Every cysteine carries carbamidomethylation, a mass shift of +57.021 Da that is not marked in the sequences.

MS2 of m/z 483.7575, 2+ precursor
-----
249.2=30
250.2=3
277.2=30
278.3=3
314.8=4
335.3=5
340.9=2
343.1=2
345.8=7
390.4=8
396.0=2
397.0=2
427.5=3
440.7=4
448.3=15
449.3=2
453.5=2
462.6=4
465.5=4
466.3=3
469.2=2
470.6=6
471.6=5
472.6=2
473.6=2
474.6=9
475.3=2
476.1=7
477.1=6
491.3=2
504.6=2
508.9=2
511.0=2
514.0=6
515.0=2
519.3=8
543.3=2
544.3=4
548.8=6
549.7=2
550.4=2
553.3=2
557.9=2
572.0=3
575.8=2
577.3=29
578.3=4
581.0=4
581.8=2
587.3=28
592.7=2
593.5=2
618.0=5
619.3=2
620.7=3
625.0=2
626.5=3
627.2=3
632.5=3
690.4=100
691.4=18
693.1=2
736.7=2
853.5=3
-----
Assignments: 335.3 is y2 +CR; 448.3 is y3 +I; 577.3 is y4 +E; 690.4 is y5 +L; 853.5 is y6 +Y; 277.2 is b2 +LY; 390.4 is b3 +L; 519.3 is b4 +E; 632.5 is b5 +I; 249.2 is a2; 474.6 is prec-H2O^2; 449.3 is y3 iso1; 578.3 is y4 iso1; 691.4 is y5 iso1
Interpretation: LYLEICR
Est. probability: 99%
Alternative assignments: n/a
Modifications: only the fixed ones; Molecular formula: C43H71N11O12S; Precursor mass error: +0.0 ppm; Share of listed intensity explained: 60%; Cleavages seen: 5 of 6; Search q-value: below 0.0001; Neutral mass: 965.500 Da; Stretches of unproven order: C6-R7

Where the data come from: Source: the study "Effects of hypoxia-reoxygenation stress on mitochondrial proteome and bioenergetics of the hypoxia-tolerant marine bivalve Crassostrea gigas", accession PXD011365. Species sampled: Magallana gigas. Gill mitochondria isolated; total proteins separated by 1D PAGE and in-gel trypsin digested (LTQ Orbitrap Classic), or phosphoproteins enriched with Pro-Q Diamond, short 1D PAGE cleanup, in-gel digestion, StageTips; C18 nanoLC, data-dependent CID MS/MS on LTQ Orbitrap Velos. Conditions of this sample: material: gill mitochondria; extract: phosphoprotein-enriched mitochondrial proteins. Digestion: trypsin. Low-resolution MS/MS; allow 0.5 m/z on fragment masses.